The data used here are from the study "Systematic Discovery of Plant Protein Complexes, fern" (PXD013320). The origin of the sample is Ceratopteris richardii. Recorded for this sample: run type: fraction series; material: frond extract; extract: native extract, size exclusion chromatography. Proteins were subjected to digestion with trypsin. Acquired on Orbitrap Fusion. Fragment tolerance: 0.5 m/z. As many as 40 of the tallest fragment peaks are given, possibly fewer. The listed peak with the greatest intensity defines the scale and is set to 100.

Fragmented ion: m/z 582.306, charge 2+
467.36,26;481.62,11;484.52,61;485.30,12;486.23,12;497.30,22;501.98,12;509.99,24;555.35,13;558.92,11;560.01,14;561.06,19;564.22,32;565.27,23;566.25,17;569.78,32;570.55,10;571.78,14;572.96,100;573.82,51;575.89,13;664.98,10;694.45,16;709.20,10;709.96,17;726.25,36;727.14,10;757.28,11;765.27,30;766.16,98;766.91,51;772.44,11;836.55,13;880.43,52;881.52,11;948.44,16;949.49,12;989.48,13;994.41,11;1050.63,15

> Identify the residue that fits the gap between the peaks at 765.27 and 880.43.
gap=115.16; residue=aspartate (D); residue mass=115.03

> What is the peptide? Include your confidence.
IGIDAQVYER
Posterior probability: 0.99

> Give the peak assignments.
467.36 -> y3; 694.45 -> y5; 765.27 -> y6; 880.43 -> y7; 497.30 -> y8^2; 1050.63 -> y9; 989.48 -> b9; 572.96 -> precursor-H2O^2; 881.52 -> y7+i

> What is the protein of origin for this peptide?
FAD-binding domain-containing protein (KP509_31G037200, A0A8T2QXV4), residues 41 to 50.

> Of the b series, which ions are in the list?
b9.